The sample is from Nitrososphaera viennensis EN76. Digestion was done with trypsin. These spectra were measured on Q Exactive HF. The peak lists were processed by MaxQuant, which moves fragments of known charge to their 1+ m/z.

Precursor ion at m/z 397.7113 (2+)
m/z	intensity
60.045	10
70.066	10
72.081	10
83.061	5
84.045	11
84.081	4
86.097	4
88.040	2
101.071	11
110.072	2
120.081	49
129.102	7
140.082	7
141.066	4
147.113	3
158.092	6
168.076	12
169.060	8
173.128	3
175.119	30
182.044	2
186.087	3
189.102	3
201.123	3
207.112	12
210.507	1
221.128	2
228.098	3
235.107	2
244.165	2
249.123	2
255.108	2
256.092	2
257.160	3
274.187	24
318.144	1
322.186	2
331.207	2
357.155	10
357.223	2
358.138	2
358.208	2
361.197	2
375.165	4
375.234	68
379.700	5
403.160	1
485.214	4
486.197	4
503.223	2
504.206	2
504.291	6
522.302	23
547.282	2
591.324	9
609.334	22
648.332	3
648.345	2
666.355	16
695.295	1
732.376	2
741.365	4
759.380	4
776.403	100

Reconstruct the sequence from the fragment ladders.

Since the precursor at m/z 397.7113 has charge 2+, its neutral mass is 793.408 Da.

y-ion ladder, read starting at the C-terminus, from H2O plus a proton (19.018):
y1 175.119: +156.101 = R
y2 274.187: +99.068 = V
y3 375.234: +101.047 = T
y4 522.302: +147.068 = F
y5 609.334: +87.032 = S
y6 666.355: +57.021 = G
Subtract the last y ion from the whole peptide (MH+): 128.06 = Q

Answer: the peptide is QGSFTVR, with calculated mass 793.408 Da.

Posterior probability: 0.99
Matched peaks: 175.119 = y_1 | 274.187 = y_2 | 375.234 = y_3 | 522.302 = y_4 | 609.334 = y_5 | 666.355 = y_6 | 186.087 = b_2 | 257.160 = y_2-17 | 357.223 = y_3-18 | 358.208 = y_3-17 | 504.291 = y_4-18 | 591.324 = y_5-18 | 648.345 = y_6-18 | 168.076 = b_2-18 | 169.060 = b_2-17 | 255.108 = b_3-18 | 256.092 = b_3-17 | 403.160 = b_4-17 | 503.223 = b_5-18 | 504.206 = b_5-17 | 101.071 = a_1 | 158.092 = a_2 | 173.128 = TV-28 internal | 201.123 = TV internal | 207.112 = SF-28 internal | 221.128 = FT-28 internal | 235.107 = SF internal | 249.123 = FT internal | 60.045 = imm(S) | 72.081 = imm(V) | 84.045 = imm(Q-17) | 120.081 = imm(F)